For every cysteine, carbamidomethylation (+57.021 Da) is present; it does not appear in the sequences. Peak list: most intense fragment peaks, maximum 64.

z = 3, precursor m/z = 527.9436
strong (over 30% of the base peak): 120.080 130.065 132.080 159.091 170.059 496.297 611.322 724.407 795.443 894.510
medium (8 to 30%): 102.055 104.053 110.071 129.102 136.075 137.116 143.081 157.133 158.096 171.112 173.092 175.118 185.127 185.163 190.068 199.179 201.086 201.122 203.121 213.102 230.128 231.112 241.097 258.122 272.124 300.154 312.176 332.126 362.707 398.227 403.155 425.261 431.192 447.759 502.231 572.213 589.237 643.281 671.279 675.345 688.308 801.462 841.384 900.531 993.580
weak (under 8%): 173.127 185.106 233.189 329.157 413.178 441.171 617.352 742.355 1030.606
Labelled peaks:
ion	m/z
y1	175.118
y2	312.176
y3	425.261
y4	496.297
y5	611.322
y6	724.407
y6++	362.707
y7	795.443
y7++	398.227
y8	894.510
y8++	447.759
y9	993.580
b2	258.122
b3	329.157
b5	589.237
b6	688.308
a2	230.128
internal AA	143.081
internal AL-CO	157.133
internal VA	171.112
internal AE-CO	173.092
internal AL	185.127
internal AE	201.086
internal AAE	272.124
internal ALD	300.154
internal AEM	332.126
internal AEMV	431.192
E immonium	102.055
M immonium	104.053
H immonium	110.071
W immonium	159.091
Ranked matches:
#1 WAAEMVVALDALHR, probability 99%
Molecular formula: C71H112N20O19S | Calculated mass: 1580.8133 Da | Intensity explained: 61% | Protein's organism: Homo sapiens | Order taken from the database: W1-A2, E4-M5

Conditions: Biological source: Homo sapiens. Conditions of this sample: extract: whole proteome; method: triplex SILAC (light/medium/heavy), basic reversed-phase fractionation, Q Exactive; silac mix: light lenalidomide 1 uM, medium lenalidomide 10 uM, heavy DMSO; fraction: 23. enzyme=trypsin. These are HCD spectra.